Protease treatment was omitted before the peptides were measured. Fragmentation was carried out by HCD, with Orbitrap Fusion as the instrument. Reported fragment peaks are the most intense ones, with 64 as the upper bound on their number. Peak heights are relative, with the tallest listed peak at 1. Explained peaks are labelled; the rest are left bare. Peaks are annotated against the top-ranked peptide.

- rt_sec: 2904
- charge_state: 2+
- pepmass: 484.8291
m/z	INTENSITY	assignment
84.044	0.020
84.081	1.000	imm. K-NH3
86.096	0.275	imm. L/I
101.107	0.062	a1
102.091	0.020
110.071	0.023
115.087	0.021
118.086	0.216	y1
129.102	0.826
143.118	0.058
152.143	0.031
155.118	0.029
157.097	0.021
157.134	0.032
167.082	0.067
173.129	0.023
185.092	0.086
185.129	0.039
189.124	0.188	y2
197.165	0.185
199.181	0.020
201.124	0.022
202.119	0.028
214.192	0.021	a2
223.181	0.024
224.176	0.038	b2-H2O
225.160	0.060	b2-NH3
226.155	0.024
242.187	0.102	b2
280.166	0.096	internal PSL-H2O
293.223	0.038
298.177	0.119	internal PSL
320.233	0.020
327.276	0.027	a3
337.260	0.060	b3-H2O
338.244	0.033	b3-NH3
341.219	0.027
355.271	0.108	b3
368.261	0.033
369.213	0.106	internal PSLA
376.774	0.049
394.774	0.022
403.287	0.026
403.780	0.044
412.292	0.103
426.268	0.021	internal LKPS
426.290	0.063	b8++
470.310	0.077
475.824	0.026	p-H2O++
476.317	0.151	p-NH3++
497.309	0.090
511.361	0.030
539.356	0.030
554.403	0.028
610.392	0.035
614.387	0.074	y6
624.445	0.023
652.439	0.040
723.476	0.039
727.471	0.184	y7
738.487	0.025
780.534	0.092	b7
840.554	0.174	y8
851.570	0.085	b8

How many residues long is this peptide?
Residues: 9.

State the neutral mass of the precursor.
Multiplying (m/z − 1.00728) by 2 gives a neutral mass of 967.644 Da.

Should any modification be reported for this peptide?
Modifications to report: none.

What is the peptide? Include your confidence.
KLLKPSLAV (firm, 99%)